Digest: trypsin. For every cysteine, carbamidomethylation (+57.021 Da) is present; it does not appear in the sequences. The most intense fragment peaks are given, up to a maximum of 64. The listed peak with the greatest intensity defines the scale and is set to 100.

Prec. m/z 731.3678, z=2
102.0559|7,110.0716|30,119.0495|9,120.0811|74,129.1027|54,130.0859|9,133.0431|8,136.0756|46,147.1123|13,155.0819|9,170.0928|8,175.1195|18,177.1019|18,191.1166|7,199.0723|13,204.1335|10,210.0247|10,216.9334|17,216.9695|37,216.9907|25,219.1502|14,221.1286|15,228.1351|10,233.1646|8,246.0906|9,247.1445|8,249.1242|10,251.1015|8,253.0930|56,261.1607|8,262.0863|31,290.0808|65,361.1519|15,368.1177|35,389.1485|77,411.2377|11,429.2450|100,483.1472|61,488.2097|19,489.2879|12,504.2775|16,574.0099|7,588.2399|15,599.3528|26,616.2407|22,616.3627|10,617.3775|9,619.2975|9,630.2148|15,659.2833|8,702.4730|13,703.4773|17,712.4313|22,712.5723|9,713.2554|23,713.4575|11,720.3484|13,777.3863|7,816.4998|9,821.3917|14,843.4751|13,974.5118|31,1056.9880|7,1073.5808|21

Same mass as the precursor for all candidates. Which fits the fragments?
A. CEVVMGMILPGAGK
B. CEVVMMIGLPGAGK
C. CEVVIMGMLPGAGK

The peptide is CEVVMMIGLPGAGK (B).

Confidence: 99%
Peak labels: imm. E = 102.0559, y(1)-H2O = 129.1027, y(1)-NH3 = 130.0859, a(1) = 133.0431, y(1) = 147.1123, y(2) = 204.1335, a(2) = 262.0863, b(2) = 290.0808, a(3) = 361.1519, b(3) = 389.1485, y(5) = 429.2450, b(4) = 488.2097, y(7) = 599.3528, y(8) = 712.4313, y(9) = 843.4751, y(10) = 974.5118, y(11) = 1073.5808